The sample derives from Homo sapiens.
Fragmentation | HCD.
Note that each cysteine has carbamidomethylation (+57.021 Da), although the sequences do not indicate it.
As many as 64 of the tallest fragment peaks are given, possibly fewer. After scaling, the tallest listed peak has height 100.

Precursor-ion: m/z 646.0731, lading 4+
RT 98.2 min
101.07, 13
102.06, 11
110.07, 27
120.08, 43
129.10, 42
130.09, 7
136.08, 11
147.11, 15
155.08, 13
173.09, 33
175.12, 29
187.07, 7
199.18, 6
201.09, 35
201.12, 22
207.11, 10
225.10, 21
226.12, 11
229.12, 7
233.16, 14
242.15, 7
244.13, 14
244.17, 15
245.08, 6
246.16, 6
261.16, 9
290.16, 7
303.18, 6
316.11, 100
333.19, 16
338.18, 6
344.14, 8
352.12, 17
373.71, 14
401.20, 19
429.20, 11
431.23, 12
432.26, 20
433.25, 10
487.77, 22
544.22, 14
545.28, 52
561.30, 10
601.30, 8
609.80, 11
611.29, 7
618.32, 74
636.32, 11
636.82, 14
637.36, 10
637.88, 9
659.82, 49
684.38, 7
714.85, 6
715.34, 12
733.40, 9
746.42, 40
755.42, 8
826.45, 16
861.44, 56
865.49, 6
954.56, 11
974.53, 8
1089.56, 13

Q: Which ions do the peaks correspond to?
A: y1 (175.12) | y2 (246.16) | y3 (333.19) | y4 (432.26) | y5 (561.30) | y6 (618.32) | y7 (746.42) | y7^2 (373.71) | y8 (861.44) | y8^2 (431.23) | y9 (974.53) | y9^2 (487.77) | y10 (1089.56) | y10^2 (545.28) | y11^2 (609.80) | y6-NH3 (601.30) | y12-H2O^2 (636.32) | int AE-CO (173.09) | int GE (187.07) | int AE (201.09) | int GLA (242.15) | int DK (244.13) | int ED (245.08) | int AED (316.11) | int DID (344.14) | int LAED (429.20) | immonium E (102.06) | immonium F (120.08) | immonium Y (136.08) | y12-H2O^2 iso1 (636.82)

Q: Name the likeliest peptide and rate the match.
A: YM[Oxidation]KARPFPDGLAEDIDKGEVSAR - 0.99

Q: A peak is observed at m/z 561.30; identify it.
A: The annotation at m/z 561.30 is y5, which stands for the last 5 residues (EVSAR), charge 1+.

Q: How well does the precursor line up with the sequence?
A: The m/z calculates to 646.0733, so the error is -0.4 ppm.

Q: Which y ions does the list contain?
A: y1, y2, y3, y4, y5, y6, y7, y8, y9, y10 and y11.

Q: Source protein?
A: Elongation factor 2 (EEF2, P13639), residues 603 to 625.